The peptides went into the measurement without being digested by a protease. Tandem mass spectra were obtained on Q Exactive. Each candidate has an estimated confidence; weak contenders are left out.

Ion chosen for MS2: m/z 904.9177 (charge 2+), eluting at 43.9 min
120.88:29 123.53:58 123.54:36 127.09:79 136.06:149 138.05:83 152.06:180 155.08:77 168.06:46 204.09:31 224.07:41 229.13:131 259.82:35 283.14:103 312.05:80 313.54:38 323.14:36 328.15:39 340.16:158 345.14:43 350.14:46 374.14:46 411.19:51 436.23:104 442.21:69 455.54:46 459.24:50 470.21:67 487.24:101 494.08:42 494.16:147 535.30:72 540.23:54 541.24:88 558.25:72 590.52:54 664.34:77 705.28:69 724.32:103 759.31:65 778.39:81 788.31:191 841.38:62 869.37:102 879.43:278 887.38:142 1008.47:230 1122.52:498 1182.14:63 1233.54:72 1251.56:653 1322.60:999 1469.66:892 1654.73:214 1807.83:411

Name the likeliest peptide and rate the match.
GPGQFAENETNEVNFR - 0.99

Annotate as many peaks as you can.
1322.60 (y11) | 1469.66 (y12) | 1251.56 (y10) | 1122.52 (y9) | 879.43 (y7) | 1008.47 (y8) | 1654.73 (y14) | 340.16 (b4) | 436.23 (y3) | 283.14 (internal PGQ) | 487.24 (b5) | 541.24 (b6-NH3) | 778.39 (y6) | 127.09 (a2) | 664.34 (y5) | 155.08 (b2) | 1233.54 (y10-H2O) | 535.30 (y4) | 470.21 (b5-NH3) | 459.24 (a5) | 345.14 (internal NET) | 323.14 (b4-NH3)